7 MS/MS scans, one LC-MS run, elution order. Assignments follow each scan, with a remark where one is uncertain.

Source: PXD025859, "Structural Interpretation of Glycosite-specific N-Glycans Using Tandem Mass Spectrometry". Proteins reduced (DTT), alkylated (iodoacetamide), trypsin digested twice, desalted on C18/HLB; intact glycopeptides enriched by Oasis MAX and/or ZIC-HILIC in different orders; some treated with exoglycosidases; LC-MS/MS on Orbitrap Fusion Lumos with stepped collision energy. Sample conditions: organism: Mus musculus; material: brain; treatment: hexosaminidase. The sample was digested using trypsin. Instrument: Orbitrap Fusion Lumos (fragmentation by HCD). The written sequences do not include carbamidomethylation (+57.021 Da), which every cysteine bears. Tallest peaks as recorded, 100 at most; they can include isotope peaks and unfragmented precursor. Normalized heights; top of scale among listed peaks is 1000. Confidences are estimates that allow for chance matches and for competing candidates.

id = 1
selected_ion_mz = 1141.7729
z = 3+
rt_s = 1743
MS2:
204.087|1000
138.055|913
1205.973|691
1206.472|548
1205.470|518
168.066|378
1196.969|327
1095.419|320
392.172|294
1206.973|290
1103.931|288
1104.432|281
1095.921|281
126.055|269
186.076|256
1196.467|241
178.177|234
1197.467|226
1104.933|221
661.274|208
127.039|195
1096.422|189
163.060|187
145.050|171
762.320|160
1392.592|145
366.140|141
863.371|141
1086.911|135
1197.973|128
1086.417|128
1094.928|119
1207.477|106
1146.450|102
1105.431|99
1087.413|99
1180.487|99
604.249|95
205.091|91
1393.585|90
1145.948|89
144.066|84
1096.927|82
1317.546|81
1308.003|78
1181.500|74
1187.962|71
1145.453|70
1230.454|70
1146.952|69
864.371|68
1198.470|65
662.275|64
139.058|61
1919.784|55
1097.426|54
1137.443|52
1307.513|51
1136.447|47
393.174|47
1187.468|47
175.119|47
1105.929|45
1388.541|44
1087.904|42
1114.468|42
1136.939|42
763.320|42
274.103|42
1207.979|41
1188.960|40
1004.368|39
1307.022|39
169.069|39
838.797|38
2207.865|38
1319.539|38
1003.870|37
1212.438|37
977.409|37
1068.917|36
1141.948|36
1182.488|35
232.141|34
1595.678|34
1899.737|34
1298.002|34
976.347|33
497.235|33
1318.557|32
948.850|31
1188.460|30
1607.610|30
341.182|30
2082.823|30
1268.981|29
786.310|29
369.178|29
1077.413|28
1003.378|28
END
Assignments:
- y1, 175.119
- y2, 232.141
- y3, 392.172
- y5, 604.249
- y6, 661.274
- y7, 762.320
- y8, 863.371
- y9, 977.409
- y10, 1114.468
- b3, 274.103
- b10, 1230.454
- b4-H2O, 369.178
- b5-H2O, 497.235
- b7-H2O, 786.310
- b10-H2O, 1212.438
- HexNAc fragment oxonium, 138.055
- HexNAc fragment oxonium, 144.066
- HexNAc-2H2O oxonium, 168.066
- HexNAc-H2O oxonium, 186.076
- HexNAc oxonium, 204.087
- HexHexNAc oxonium, 366.140
- Y0++, 1103.931
- Y1++, 1205.470
- Y2++, 1307.022
- HexNAc fragment oxonium 13C, 139.058
- HexNAc-2H2O oxonium 13C, 169.069
- HexNAc oxonium 13C, 205.091
- y3 13C, 393.174
- y6 13C, 662.275
- y7 13C, 763.320
- y8 13C, 864.371
- Y0++ 13C, 1104.432
- Y0++ 13C2, 1104.933
- Y0++ 13C3, 1105.431
- Y1++ 13C, 1205.973
- Y1++ 13C2, 1206.472
- Y1++ 13C3, 1206.973
- Y2++ 13C, 1307.513
Proposed sequence: EGSLQCECEHNTTGPDCGR plus an N-glycan near 1216 Da; its composition is open [90%]

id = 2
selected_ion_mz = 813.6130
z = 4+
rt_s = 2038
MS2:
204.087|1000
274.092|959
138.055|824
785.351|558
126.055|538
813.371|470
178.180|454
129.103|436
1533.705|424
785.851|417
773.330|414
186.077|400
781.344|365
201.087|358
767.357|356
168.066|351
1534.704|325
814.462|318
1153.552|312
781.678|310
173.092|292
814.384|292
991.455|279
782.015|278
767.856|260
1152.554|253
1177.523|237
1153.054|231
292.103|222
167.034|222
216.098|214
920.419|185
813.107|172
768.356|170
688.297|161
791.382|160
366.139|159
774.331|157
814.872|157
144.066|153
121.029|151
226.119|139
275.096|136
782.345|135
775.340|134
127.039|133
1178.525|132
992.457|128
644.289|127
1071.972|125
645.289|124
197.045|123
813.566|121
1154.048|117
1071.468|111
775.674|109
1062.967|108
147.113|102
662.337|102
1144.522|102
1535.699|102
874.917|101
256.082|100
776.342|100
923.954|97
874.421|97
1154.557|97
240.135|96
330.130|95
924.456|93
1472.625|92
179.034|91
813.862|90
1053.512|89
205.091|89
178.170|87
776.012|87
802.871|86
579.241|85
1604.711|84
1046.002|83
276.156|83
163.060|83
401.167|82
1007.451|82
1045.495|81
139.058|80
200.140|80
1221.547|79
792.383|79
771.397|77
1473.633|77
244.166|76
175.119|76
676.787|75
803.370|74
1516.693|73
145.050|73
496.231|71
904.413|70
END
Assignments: none
Proposed sequence: unidentified

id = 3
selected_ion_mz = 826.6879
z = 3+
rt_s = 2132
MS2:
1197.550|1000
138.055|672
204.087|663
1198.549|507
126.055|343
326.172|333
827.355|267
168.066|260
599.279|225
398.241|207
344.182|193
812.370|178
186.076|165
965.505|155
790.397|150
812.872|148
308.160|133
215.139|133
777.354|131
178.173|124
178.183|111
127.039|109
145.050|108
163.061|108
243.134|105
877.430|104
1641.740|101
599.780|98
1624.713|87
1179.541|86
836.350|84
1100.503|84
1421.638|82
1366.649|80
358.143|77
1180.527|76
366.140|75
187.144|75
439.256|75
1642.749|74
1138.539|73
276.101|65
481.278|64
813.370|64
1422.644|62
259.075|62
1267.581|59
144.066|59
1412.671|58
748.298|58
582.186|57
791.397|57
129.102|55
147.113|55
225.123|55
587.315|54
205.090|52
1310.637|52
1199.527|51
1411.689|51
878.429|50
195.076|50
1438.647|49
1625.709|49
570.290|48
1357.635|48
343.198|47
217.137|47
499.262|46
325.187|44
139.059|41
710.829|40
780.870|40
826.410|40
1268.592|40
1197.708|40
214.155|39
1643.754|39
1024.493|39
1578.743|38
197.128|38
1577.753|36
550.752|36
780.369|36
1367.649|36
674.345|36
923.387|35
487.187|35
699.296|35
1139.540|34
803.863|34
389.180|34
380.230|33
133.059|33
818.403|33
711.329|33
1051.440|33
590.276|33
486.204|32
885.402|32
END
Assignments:
- y1, 147.113
- y5, 587.315
- y6, 674.345
- b2, 276.101
- y1-H2O, 129.102
- y5-NH3, 570.290
- b2-NH3, 259.075
- b3-NH3, 358.143
- b4-H2O, 486.204
- b4-NH3, 487.187
- b6-NH3, 748.298
- HexNAc fragment oxonium, 138.055
- HexNAc fragment oxonium, 144.066
- HexNAc-2H2O oxonium, 168.066
- HexNAc-H2O oxonium, 186.076
- HexNAc oxonium, 204.087
- HexHexNAc oxonium, 366.140
- Y0, 1438.647
- Y1, 1641.740
- HexNAc fragment oxonium 13C, 139.059
- HexNAc oxonium 13C, 205.090
- Y1 13C, 1642.749
- Y1 13C2, 1643.754
Proposed sequence: QM[+15.9949]VENFSPNQTK with an N-glycan of about 1038 Da, composition not settled, taking the precursor as the M+1 isotope peak [90%]

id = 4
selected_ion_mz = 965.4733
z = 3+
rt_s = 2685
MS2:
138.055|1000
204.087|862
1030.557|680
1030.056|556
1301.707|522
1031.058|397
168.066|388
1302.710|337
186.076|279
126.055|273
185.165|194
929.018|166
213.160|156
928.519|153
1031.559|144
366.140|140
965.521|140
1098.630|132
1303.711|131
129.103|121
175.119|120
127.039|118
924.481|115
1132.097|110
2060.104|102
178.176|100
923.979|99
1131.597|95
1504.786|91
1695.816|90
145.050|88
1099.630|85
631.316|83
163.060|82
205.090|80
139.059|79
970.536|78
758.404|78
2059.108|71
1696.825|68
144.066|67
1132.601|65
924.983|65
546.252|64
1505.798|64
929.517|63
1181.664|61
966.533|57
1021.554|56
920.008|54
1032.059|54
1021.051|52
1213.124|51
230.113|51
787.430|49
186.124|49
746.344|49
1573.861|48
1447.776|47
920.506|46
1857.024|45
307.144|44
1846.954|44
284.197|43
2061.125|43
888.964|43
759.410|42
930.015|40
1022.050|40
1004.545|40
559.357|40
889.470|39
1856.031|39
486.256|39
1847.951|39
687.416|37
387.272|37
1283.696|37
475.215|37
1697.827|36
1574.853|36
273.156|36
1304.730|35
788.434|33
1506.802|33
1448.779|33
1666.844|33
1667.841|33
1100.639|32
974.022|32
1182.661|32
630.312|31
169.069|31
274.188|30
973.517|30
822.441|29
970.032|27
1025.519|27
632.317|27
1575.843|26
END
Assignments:
- y1, 175.119
- y2, 274.188
- y3, 387.272
- y5, 559.357
- y6, 687.416
- y10, 1098.630
- y16++, 822.441
- b2, 213.160
- b3, 284.197
- b5, 486.256
- b7, 630.312
- b8, 758.404
- a2, 185.165
- HexNAc fragment oxonium, 138.055
- HexNAc fragment oxonium, 144.066
- HexNAc-2H2O oxonium, 168.066
- HexNAc-H2O oxonium, 186.076
- HexNAc oxonium, 204.087
- HexHexNAc oxonium, 366.140
- Y0++, 928.519
- Y1++, 1030.056
- Y2++, 1131.597
- Y0, 1856.031
- Y1, 2059.108
- internal GK, 186.124
- internal QT, 230.113
- internal SGK, 273.156
- HexNAc fragment oxonium 13C, 139.059
- HexNAc-2H2O oxonium 13C, 169.069
- HexNAc oxonium 13C, 205.090
- b8 13C, 759.410
- Y0++ 13C, 929.018
- Y0++ 13C2, 929.517
- Y0++ 13C3, 930.015
- Y1++ 13C, 1030.557
- Y1++ 13C2, 1031.058
- Y1++ 13C3, 1031.559
- y10 13C, 1099.630
- y10 13C2, 1100.639
- Y2++ 13C, 1132.097
- Y2++ 13C2, 1132.601
- Y0 13C, 1857.024
- Y1 13C, 2060.104
Proposed sequence: IVASDSGKPSLNQTALVR, glycosylated (about 1038 Da of glycan, composition uncertain) [90%]

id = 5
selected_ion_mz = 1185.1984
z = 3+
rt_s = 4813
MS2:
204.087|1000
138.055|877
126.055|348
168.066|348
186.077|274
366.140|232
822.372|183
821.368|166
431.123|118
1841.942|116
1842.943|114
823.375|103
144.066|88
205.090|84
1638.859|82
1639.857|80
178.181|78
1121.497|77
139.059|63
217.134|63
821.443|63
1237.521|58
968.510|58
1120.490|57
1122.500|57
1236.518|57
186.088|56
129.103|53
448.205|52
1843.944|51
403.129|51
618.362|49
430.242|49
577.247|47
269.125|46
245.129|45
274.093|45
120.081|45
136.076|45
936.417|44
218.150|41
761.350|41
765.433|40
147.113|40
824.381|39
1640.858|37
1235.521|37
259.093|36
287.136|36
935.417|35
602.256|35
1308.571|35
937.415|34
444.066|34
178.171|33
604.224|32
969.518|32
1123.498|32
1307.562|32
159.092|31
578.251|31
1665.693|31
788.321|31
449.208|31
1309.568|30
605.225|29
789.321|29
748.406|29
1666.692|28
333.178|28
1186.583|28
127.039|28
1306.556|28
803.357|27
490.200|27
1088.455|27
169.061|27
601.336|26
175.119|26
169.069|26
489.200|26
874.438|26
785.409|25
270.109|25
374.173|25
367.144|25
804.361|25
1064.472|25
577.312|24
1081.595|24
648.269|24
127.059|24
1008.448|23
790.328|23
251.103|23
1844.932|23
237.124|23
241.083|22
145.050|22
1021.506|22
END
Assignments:
- y1, 147.113
- y5, 618.362
- y6, 765.433
- b4, 490.200
- b6, 648.269
- b7, 761.350
- b8, 874.438
- b9, 1021.506
- y1-H2O, 129.103
- y5-NH3, 601.336
- y6-NH3, 748.406
- HexNAc fragment oxonium, 138.055
- HexNAc fragment oxonium, 144.066
- HexNAc-2H2O oxonium, 168.066
- HexNAc-H2O oxonium, 186.077
- HexNAc oxonium, 204.087
- HexHexNAc oxonium, 366.140
- Y0, 1638.859
- Y1, 1841.942
- internal FP-CO, 217.134
- internal FP, 245.129
- imm. F, 120.081
- HexNAc fragment oxonium 13C, 139.059
- HexNAc-2H2O oxonium 13C, 169.069
- HexNAc oxonium 13C, 205.090
- HexHexNAc oxonium 13C, 367.144
- Y0 13C, 1639.857
- Y0 13C2, 1640.858
- Y1 13C, 1842.943
- Y1 13C2, 1843.944
- Y1 13C3, 1844.932
Proposed sequence: MTQESALIFPFLNK plus an N-glycan near 1915 Da; its composition is open [90%]

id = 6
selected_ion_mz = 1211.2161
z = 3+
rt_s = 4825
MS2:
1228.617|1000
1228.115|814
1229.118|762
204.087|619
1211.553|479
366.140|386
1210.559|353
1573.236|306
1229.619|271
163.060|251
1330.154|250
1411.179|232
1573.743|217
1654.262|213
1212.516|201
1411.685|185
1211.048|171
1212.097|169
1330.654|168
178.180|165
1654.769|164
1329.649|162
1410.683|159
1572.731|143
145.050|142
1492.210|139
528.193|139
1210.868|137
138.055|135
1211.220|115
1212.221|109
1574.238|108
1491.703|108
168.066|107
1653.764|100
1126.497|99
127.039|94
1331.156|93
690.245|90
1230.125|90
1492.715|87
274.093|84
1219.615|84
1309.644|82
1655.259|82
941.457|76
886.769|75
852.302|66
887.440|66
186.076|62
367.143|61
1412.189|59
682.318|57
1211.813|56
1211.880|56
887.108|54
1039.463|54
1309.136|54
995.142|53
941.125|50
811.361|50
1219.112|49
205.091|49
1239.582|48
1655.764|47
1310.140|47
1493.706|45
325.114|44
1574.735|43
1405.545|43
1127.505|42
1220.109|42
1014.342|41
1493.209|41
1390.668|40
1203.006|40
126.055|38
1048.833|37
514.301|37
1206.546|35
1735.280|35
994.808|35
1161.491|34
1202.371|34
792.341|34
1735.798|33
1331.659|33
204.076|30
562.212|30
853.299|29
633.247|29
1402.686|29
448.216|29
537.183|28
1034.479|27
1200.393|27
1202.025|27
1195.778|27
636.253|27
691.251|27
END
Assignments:
- y4, 448.216
- y6, 682.318
- y7, 811.361
- y9, 1039.463
- y10, 1126.497
- y11, 1239.582
- HexNAc fragment oxonium, 138.055
- HexNAc-2H2O oxonium, 168.066
- HexNAc-H2O oxonium, 186.076
- HexNAc oxonium, 204.087
- HexHexNAc oxonium, 366.140
- Hex2HexNAc oxonium, 528.193
- Y2+++, 886.769
- Y4+++, 994.808
- Y5+++, 1048.833
- Y1++, 1228.115
- Y2++, 1329.649
- Y3++, 1410.683
- Y4++, 1491.703
- Y5++, 1572.731
- HexNAc oxonium 13C, 205.091
- HexHexNAc oxonium 13C, 367.143
- Y2+++ 13C, 887.108
- Y2+++ 13C2, 887.440
- Y4+++ 13C, 995.142
- y10 13C, 1127.505
- Y1++ 13C, 1228.617
- Y1++ 13C2, 1229.118
- Y1++ 13C3, 1229.619
- Y2++ 13C, 1330.154
- Y2++ 13C2, 1330.654
- Y2++ 13C3, 1331.156
- Y3++ 13C, 1411.179
- Y3++ 13C2, 1411.685
- Y3++ 13C3, 1412.189
- Y4++ 13C, 1492.210
- Y4++ 13C2, 1492.715
- Y4++ 13C3, 1493.209
- Y5++ 13C, 1573.236
- Y5++ 13C2, 1573.743
- Y5++ 13C3, 1574.238
Proposed sequence: EKTNNISILLSDLEFSDTGR with an N-glycan of about 1378 Da, composition not settled, taking the precursor as the M+1 isotope peak [90%]

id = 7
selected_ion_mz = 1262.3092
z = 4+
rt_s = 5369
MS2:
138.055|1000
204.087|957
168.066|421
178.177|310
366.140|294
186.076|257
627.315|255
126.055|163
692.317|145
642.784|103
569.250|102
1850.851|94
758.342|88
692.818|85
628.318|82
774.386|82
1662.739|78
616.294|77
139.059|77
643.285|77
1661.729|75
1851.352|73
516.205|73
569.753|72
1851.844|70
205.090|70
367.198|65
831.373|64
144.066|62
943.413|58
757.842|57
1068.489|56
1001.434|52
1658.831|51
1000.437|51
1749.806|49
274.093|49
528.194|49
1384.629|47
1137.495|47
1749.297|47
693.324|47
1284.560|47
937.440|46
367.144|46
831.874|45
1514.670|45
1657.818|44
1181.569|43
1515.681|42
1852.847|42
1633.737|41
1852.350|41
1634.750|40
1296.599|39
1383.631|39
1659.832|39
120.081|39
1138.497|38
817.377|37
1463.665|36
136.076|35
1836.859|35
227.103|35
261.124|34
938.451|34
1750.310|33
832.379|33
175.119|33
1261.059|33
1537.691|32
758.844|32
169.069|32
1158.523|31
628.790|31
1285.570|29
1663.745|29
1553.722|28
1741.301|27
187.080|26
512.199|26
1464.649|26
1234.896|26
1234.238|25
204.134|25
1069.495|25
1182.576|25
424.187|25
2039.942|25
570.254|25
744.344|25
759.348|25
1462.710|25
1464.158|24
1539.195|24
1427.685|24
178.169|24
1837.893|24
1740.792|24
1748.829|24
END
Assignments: none
Proposed sequence: unassigned